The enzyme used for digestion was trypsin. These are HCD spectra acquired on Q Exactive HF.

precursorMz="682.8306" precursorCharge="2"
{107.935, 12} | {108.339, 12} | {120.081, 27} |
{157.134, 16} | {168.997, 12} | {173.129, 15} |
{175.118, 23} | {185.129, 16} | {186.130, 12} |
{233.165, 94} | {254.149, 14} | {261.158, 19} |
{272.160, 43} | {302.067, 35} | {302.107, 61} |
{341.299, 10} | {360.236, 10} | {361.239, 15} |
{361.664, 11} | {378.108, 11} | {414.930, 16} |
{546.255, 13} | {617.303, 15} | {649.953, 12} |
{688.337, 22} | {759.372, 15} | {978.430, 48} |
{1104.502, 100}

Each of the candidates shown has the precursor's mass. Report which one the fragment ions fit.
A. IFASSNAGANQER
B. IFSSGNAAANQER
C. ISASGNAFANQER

Answer: B

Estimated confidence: very high
Peaks accounted for:
175.118  y1
546.255  y4
617.303  y5
688.337  y6
759.372  y7
1104.502  y11
261.158  b2
233.165  a2
120.081  imm(F)